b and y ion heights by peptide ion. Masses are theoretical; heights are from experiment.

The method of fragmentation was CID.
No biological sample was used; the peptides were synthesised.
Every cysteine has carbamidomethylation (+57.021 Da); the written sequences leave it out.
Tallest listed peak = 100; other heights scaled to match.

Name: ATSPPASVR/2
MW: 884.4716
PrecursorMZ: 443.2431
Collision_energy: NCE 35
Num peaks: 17
173.092 11 b2
175.119 2 y1
260.124 1 b3
265.158 2 y5++
274.187 1 y2
313.685 65 y6++
357.177 100 b4
357.201 100 y7++
361.219 1 y3
407.725 4 y8++
432.257 9 y4
525.267 1 b6
529.309 6 y5
612.299 1 b7
626.362 23 y6
711.367 1 b8
713.394 41 y7

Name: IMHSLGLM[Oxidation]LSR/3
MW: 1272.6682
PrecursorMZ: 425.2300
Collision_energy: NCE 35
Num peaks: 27
175.119 8 y1
188.121 2 y3++
235.115 1 b4++
245.132 4 b2
261.639 14 y4++
262.151 34 y2
291.657 1 b5++
318.181 8 y5++
320.168 2 b6++
346.692 7 y6++
375.235 100 y3
382.191 5 b3
403.234 5 y7++
446.750 2 y8++
450.228 37 b8++
469.223 2 b4
515.279 10 y9++
522.270 36 y4
550.286 2 b10++
580.799 9 y10++
582.307 4 b5
635.354 1 y5
639.328 15 b6
692.376 2 y6
752.412 12 b7
892.492 1 y8
899.448 5 b8

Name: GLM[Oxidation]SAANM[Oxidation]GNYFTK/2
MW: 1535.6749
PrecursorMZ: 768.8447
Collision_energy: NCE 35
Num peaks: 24
248.160 12 y2
318.148 6 b3
395.229 39 y3
405.180 2 b4
476.217 17 b5
547.254 15 b6
558.292 27 y4
661.297 7 b7
672.335 7 y5
683.792 61 y12++
729.357 46 y6
740.334 3 y13++
808.333 16 b8
865.354 4 b9
876.392 23 y7
979.397 15 b10
990.435 72 y8
1061.472 100 y9
1132.509 20 y10
1142.460 35 b11
1219.541 29 y11
1289.529 19 b12
1366.577 1 y12
1390.577 11 b13

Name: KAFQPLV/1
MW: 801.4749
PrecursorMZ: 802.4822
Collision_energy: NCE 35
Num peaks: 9
231.170 2 y2
328.223 34 y3
347.208 7 b3
456.282 12 y4
475.266 40 b4
572.319 12 b5
603.350 7 y5
674.387 5 y6
685.403 100 b6